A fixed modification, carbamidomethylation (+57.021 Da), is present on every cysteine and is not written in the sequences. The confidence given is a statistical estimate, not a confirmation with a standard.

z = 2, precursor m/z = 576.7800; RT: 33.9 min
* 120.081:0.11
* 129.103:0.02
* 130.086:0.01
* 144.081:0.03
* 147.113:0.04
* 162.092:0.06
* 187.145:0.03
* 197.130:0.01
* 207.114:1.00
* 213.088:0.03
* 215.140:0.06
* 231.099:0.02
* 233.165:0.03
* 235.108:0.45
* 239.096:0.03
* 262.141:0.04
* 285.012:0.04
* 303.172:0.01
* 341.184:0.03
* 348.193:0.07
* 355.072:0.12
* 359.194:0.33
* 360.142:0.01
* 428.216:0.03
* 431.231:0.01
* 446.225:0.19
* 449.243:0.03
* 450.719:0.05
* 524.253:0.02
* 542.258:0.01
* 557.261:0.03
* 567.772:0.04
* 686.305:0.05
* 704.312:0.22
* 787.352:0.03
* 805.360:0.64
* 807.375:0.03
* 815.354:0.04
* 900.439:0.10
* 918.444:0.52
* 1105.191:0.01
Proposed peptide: SFLTEESPDK - 99%
Elemental formula: C50H77N11O20 | Calculated monoisotopic mass: 1151.5346 Da | Share of listed intensity explained: 91% | Bond coverage: 7 of 9 | Stretches of unproven order: S1-F2
Peaks accounted for:
  147.113 y1
  262.141 y2
  359.194 y3
  446.225 y4
  704.312 y6
  805.360 y7
  918.444 y8
  235.108 b2
  348.193 b3
  449.243 b4
  129.103 y1-H2O
  130.086 y1-NH3
  341.184 y3-H2O
  428.216 y4-H2O
  557.261 y5-H2O
  686.305 y6-H2O
  787.352 y7-H2O
  900.439 y8-H2O
  450.719 y8-H2O^2
  524.253 y9-H2O^2
  431.231 b4-H2O
  207.114 a2
  567.772 precursor-H2O^2
  187.145 internal LT-CO
  197.130 internal LT-H2O
  213.088 internal PD
  215.140 internal LT
  231.099 internal TE
  360.142 internal TEE
  120.081 immonium F

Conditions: This one is from Homo sapiens. Fragmentation by HCD.